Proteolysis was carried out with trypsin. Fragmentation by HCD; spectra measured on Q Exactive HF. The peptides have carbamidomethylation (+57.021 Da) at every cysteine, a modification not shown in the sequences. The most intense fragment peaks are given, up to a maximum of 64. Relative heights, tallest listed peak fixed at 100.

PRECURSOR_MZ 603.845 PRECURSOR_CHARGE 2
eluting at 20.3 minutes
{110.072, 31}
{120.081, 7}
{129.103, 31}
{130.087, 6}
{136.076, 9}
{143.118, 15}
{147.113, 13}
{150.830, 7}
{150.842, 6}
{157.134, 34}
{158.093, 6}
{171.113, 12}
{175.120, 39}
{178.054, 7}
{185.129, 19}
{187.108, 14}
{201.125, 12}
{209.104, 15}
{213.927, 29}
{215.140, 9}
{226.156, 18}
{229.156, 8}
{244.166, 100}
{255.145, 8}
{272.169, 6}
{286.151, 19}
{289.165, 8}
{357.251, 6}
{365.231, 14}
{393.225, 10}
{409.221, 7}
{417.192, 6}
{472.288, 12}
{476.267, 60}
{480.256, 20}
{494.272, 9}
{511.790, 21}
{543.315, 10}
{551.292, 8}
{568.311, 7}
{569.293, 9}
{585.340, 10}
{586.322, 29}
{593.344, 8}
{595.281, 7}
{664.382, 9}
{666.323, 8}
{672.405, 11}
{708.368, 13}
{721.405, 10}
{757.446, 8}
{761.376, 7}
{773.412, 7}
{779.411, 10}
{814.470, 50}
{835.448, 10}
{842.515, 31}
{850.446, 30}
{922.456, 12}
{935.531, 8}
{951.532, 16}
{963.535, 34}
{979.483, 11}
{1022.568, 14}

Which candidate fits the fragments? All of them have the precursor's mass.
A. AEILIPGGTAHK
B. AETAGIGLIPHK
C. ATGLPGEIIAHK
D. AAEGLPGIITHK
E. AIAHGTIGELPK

E = AIAHGTIGELPK. In terms of matched b and y ions, the counts are 1 for A, 1 for B, 1 for C, 1 for D and 17 for E.

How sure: high
Fragment ions:
147.113 y1
244.166 y2
357.251 y3
543.315 y5
757.446 y7
814.470 y8
951.532 y9
476.267 y9²⁺
1022.568 y10
511.790 y10²⁺
185.129 b2
393.225 b4
551.292 b6
664.382 b7
721.405 b8
850.446 b9
963.535 b10
129.103 y1-H2O
130.087 y1-NH3
226.156 y2-H2O
157.134 a2
365.231 a4
935.531 a10
143.118 internal IG-CO
171.113 internal IG
209.104 internal AH
215.140 internal TI
409.221 internal HGTI
110.072 imm(H)